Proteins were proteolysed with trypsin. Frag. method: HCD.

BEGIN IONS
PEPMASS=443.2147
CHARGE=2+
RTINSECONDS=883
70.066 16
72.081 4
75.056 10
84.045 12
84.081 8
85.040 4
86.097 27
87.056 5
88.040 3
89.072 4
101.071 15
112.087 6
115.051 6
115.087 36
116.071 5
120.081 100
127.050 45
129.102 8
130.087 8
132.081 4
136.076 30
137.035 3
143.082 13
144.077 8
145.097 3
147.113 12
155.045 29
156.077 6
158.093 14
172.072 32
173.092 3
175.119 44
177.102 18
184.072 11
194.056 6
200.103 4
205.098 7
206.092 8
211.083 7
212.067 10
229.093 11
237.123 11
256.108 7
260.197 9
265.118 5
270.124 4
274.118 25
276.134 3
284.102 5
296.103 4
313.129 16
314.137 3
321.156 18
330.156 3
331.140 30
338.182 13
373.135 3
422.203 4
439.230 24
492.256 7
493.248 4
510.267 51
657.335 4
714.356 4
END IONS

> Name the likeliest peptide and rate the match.
GNGFATYR
Estimated probability: 0.99

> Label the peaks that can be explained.
120.08 imm(F)
510.27 y4
175.12 y1
172.07 b2
136.08 imm(Y)
155.05 b2-17
439.23 y3
177.10 int GF-28
321.16 y2-17
158.09 y1-17
338.18 y2
229.09 b3
237.12 int TY-28
212.07 b3-17
144.08 a2
211.08 b3-18
205.10 int GF
492.26 y4-18
112.09 imm(R-17)
87.06 imm(N)
265.12 int TY
714.36 y6
657.34 y5
422.20 y3-17
145.10 int AT-28
276.13 int GFA
173.09 int AT